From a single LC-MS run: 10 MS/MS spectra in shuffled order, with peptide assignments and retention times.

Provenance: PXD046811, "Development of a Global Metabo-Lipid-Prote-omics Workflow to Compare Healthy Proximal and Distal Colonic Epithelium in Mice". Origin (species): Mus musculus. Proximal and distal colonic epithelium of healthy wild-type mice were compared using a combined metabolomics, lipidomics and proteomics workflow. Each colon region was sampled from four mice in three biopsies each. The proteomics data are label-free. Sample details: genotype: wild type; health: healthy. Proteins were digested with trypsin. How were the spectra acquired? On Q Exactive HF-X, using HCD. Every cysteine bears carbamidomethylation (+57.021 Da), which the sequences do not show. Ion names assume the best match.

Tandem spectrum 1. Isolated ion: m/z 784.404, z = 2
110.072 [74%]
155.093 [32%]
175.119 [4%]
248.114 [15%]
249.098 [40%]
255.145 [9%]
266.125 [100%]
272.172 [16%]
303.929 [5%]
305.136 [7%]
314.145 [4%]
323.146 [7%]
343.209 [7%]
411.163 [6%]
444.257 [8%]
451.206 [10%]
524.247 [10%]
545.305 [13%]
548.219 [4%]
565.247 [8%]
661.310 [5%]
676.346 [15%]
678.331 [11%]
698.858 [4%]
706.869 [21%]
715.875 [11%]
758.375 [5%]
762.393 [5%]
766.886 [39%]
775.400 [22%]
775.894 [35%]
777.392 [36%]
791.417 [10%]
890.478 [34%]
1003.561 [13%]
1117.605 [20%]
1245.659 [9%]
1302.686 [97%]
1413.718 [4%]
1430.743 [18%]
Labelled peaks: 175.119 -> y1+, 272.172 -> y2+, 343.209 -> y3+, 444.257 -> y4+, 545.305 -> y5+, 676.346 -> y6+, 777.392 -> y7+, 890.478 -> y8+, 1003.561 -> y9+, 1117.605 -> y10+, 1245.659 -> y11+, 1302.686 -> y12+, 1430.743 -> y13+, 715.875 -> y13++, 266.125 -> b2+, 323.146 -> b3+, 451.206 -> b4+, 565.247 -> b5+, 678.331 -> b6+, 791.417 -> b7+, 255.145 -> y2-NH3+, 1413.718 -> y13-NH3+, 706.869 -> y13-H2O++, 248.114 -> b2-H2O+, 249.098 -> b2-NH3+, 305.136 -> b3-H2O+, 548.219 -> b5-NH3+, 661.310 -> b6-NH3+, 775.400 -> parent-H2O++, 775.894 -> parent-NH3++, 314.145 -> int. QGQ, 110.072 -> H immonium
Hits:
1. HQGQNLLTMTTAPR: 0.99
RT: 59.0 min

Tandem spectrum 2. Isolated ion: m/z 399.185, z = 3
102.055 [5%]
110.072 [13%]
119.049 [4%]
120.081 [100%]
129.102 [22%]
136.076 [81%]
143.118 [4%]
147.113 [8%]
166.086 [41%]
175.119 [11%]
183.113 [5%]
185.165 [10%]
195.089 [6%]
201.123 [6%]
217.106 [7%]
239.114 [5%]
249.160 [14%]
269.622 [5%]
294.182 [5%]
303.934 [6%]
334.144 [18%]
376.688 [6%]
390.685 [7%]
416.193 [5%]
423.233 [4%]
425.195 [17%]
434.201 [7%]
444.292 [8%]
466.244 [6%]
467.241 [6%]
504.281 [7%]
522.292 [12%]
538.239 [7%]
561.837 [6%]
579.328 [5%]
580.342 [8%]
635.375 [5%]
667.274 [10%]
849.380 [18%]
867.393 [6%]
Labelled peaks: 166.086 -> y1+, 538.239 -> b4+, 269.622 -> b4++, 667.274 -> b5+, 334.144 -> b5++, 390.685 -> b6++, 867.393 -> b7+, 434.201 -> b7++, 849.380 -> b7-H2O+, 425.195 -> b7-H2O++, 102.055 -> a1+, 183.113 -> int. LS-H2O, 201.123 -> int. LS, 110.072 -> H immonium, 120.081 -> F immonium, 136.076 -> Y immonium
Hits:
1. ERHDELSYF: 0.99
RT: 63.2 min

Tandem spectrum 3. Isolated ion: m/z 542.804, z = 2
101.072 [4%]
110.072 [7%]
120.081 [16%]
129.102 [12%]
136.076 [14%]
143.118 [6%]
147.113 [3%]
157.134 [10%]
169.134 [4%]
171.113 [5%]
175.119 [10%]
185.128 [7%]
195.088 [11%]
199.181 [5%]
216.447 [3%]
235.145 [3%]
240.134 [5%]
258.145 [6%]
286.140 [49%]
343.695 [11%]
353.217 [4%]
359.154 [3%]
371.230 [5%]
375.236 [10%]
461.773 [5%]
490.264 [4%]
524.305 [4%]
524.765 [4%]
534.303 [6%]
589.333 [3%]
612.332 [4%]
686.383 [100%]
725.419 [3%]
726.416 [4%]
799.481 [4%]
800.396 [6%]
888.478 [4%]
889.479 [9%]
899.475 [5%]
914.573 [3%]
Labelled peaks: 175.119 -> y1+, 375.236 -> y3+, 490.264 -> y4+, 589.333 -> y5+, 686.383 -> y6+, 343.695 -> y6++, 799.481 -> y7+, 286.140 -> b3+, 258.145 -> a3+
Hits:
1. GDLIPVDSLR: 0.99
RT: 80.1 min

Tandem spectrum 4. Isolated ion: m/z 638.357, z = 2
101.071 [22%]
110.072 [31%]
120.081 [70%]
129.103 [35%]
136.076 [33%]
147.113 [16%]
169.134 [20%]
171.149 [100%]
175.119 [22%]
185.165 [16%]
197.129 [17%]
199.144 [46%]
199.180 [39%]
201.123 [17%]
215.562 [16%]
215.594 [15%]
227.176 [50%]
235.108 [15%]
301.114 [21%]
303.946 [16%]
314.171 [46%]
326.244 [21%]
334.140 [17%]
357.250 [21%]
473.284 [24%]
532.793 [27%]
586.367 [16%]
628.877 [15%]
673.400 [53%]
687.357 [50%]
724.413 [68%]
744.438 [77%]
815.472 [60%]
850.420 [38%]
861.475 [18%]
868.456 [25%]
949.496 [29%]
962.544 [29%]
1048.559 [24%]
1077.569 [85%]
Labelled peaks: 175.119 -> y1+, 473.284 -> y4+, 586.367 -> y5+, 673.400 -> y6+, 744.438 -> y7+, 815.472 -> y8+, 962.544 -> y9+, 1077.569 -> y10+, 199.144 -> b2+, 314.171 -> b3+, 171.149 -> a2+, 201.123 -> int. SL, 334.140 -> int. DFA, 120.081 -> F immonium
Hits:
1. VVDFAASLANLR: 0.99
Further peaks fit a co-eluting peptide: LLVVYPWTQR [z=2] - 227.176 -> b2+, 326.244 -> b3+, 687.357 -> y5+, 850.420 -> y6+, 949.496 -> y7+, 1048.559 -> y8+
RT: 95.5 min

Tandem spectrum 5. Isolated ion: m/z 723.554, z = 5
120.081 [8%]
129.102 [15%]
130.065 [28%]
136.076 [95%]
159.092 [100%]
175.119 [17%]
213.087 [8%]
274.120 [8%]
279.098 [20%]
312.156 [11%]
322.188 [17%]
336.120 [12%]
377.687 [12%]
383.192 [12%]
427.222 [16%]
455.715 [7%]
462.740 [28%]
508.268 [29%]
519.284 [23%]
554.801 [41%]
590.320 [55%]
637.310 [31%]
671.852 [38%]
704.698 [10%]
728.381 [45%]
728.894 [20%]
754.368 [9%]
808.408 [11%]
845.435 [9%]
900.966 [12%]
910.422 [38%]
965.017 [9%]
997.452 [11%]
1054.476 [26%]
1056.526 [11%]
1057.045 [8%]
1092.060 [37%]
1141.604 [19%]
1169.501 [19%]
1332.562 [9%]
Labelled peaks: 175.119 -> y1+, 322.188 -> y2+, 508.268 -> y3+, 637.310 -> y4+, 910.422 -> y6+, 455.715 -> y6++, 997.452 -> y7+, 1054.476 -> y8+, 1169.501 -> y9+, 1332.562 -> y10+, 754.368 -> b7+, 377.687 -> b7++, 427.222 -> b8++, 462.740 -> b9++, 519.284 -> b10++, 554.801 -> b11++, 590.320 -> b12++, 671.852 -> b13++, 808.408 -> b15++, 900.966 -> b17++, 704.698 -> b20+++, 1092.060 -> b21++, 1141.604 -> b22++, 213.087 -> int. PD, 274.120 -> int. SW, 279.098 -> int. YD, 312.156 -> int. PDV, 336.120 -> int. YDG, 383.192 -> int. PDVA, 120.081 -> F immonium, 136.076 -> Y immonium, 159.092 -> W immonium
Hits:
1. KGVTACHVALAAYLCGKPDVAVYDGSWSEWFR: 0.99
RT: 102.3 min

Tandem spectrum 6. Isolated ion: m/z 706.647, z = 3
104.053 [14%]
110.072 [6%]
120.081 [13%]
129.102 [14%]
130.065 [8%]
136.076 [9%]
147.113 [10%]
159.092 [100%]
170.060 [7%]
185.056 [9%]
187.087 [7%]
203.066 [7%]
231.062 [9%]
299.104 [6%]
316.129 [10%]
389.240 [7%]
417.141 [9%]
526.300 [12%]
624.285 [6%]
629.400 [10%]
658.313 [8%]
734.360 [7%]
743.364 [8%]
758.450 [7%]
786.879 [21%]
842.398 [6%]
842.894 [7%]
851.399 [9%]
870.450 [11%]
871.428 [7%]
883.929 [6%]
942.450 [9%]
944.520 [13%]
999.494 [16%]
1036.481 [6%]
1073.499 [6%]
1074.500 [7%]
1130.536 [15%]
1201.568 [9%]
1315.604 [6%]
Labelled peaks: 147.113 -> y1+, 389.240 -> y3+, 526.300 -> y4+, 870.450 -> y7+, 999.494 -> y8+, 1130.536 -> y9+, 1201.568 -> y10+, 1315.604 -> y11+, 658.313 -> y11++, 743.364 -> y13++, 786.879 -> y14++, 851.399 -> y15++, 231.062 -> b2+, 417.141 -> b3+, 129.102 -> y1-H2O+, 734.360 -> y13-H2O++, 842.398 -> y15-H2O++, 842.894 -> y15-NH3++, 203.066 -> a2+, 316.129 -> int. WE, 104.053 -> M immonium, 110.072 -> H immonium, 159.092 -> W immonium
Hits:
1. DDWESGLNAMECALHLEK: 0.99
RT: 109.7 min

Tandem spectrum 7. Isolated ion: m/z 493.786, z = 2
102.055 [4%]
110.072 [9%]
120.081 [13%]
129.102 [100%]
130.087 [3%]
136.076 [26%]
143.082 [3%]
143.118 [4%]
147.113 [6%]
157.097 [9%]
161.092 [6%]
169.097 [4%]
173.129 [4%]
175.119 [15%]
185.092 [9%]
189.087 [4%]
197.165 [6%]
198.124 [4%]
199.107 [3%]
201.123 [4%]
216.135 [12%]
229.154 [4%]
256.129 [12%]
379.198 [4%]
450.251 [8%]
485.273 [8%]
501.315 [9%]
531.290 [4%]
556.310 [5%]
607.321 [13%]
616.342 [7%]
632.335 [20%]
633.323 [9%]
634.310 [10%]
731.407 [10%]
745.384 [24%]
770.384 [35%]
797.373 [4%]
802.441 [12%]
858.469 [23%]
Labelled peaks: 175.119 -> y1+, 501.315 -> y4+, 616.342 -> y5+, 745.384 -> y6+, 858.469 -> y7+, 485.273 -> parent-NH3++, 102.055 -> E immonium
Hits:
1. KLEDVNIR: 0.99
Further peaks fit a co-eluting peptide: SPAVTLNER [z=2] - 185.092 -> b2+, 256.129 -> b3+, 531.290 -> y4+, 632.335 -> y5+, 731.407 -> y6+, 802.441 -> y7+
RT: 42.4 min

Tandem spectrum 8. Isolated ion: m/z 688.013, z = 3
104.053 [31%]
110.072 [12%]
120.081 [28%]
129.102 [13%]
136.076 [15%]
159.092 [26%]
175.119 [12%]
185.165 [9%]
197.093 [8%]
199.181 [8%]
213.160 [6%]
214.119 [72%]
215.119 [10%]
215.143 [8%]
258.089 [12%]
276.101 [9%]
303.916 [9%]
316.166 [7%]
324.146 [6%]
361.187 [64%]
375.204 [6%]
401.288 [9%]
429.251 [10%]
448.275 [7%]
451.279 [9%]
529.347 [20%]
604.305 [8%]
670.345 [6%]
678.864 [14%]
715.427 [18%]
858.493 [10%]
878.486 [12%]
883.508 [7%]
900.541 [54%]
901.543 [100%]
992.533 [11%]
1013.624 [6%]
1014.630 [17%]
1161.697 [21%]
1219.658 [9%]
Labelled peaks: 175.119 -> y1+, 401.288 -> y3+, 529.347 -> y4+, 715.427 -> y5+, 878.486 -> y6+, 992.533 -> y7+, 1219.658 -> y9+, 678.864 -> y10++, 276.101 -> b3+, 670.345 -> y10-NH3++, 258.089 -> b3-H2O+, 104.053 -> M immonium, 110.072 -> H immonium, 136.076 -> Y immonium, 159.092 -> W immonium
Hits:
1. GSMMLWHNLNYWQLLR: 0.99
RT: 109.2 min

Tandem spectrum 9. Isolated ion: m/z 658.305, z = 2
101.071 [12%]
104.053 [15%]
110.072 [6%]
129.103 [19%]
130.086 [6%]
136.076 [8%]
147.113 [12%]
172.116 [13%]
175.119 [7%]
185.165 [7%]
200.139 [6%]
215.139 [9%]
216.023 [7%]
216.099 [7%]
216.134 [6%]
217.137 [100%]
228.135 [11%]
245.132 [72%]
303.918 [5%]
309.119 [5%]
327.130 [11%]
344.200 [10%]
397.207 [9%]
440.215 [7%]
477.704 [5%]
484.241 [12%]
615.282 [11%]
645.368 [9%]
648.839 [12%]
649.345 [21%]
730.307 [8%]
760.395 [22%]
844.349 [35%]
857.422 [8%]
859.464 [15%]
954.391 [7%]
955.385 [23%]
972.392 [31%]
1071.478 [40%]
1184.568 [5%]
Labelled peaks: 147.113 -> y1+, 397.207 -> y3+, 484.241 -> y4+, 615.282 -> y5+, 730.307 -> y6+, 844.349 -> y7+, 1071.478 -> y9+, 1184.568 -> y10+, 245.132 -> b2+, 344.200 -> b3+, 129.103 -> y1-H2O+, 130.086 -> y1-NH3+, 954.391 -> y8-H2O+, 955.385 -> y8-NH3+, 477.704 -> y8-H2O++, 217.137 -> a2+, 200.139 -> int. VQ-CO, 228.135 -> int. VQ, 101.071 -> Q immonium, 104.053 -> M immonium, 136.076 -> Y immonium
Hits:
1. MLVQNDMSSYK: 0.99
RT: 56.6 min

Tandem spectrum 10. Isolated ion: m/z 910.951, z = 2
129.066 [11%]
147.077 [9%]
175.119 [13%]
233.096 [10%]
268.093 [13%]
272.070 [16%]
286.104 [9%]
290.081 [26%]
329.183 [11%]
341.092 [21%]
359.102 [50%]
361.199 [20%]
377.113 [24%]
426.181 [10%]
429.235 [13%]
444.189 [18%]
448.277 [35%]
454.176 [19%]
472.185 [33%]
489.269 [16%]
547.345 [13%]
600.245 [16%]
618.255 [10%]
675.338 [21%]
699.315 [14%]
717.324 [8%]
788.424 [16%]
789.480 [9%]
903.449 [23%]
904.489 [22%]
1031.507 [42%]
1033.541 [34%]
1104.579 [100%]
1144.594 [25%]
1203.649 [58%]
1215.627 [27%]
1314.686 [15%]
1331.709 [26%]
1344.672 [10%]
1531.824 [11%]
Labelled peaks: 448.277 -> y4+, 547.345 -> y5+, 1033.541 -> y9+, 1104.579 -> y10+, 1203.649 -> y11+, 1331.709 -> y12+, 1531.824 -> y14+, 290.081 -> b2+, 377.113 -> b3+, 618.255 -> b5+, 717.324 -> b6+, 1314.686 -> y12-NH3+, 272.070 -> b2-H2O+, 359.102 -> b3-H2O+, 472.185 -> b4-H2O+, 600.245 -> b5-H2O+, 699.315 -> b6-H2O+, 329.183 -> int. SLQ, 429.235 -> int. ELVS
Hits:
1. ECSLQVAEDELVSTLK: 0.99
Further peaks fit a co-eluting peptide: MTDQEAIQDLWQWR [z=2] - 175.119 -> y1+, 233.096 -> b2+, 361.199 -> y2+, 675.338 -> y4+, 788.424 -> y5+, 903.449 -> y6+, 1031.507 -> y7+, 1144.594 -> y8+, 1215.627 -> y9+, 1344.672 -> y10+
RT: 106.3 min